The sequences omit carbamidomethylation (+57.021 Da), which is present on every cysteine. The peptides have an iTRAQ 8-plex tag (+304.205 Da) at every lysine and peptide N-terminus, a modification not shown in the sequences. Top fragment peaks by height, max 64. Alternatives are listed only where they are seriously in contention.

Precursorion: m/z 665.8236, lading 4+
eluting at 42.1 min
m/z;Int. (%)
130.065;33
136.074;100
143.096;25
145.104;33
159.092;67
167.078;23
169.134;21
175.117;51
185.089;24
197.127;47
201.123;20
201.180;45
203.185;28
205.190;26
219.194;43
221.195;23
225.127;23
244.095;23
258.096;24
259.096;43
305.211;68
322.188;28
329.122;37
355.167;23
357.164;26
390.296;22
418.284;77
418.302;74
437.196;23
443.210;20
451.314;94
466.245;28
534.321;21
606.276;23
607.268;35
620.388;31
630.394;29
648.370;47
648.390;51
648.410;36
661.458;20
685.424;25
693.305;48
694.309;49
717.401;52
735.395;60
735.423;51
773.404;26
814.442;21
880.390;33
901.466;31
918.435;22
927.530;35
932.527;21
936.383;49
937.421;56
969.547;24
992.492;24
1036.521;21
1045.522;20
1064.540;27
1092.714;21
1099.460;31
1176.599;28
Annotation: 175.117: y1 | 606.276: y5 | 693.305: y6 | 936.383: y8 | 1099.460: y9 | 418.302: b1 | 648.390: b3 | 735.423: b4 | 992.492: b6 | 717.401: b4-H2O | 1045.522: b7-H2O | 390.296: a1 | 620.388: a3 | 136.074: Y immonium | 159.092: W immonium
Assignment: LTESPCALVASQYGWSGNMER
ID confidence: 0.90
Lower-ranked matches: -
Modified residues: only the fixed ones | Mass error: -0.9 ppm | Matched intensity: 30% | Bonds covered: 9 of 20 | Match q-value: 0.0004 | From protein: Histidine kinase/HSP90-like ATPase domain-containing protein (HSP90B1, A0ABI7Y6C6) | Location: 640-660 | Protein's organism: Felis catus | Observed mass: 2659.265 Da | Residues whose order the peaks leave open: T2-E3, P5-C6, A7-Q12, G14-W15, G17-E20

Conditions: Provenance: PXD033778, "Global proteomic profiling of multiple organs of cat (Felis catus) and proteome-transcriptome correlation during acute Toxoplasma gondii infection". The sample derives from Felis catus. Sample details: time: 7 days post-infection. Digest: trypsin. Acquisition was done on TripleTOF 5600.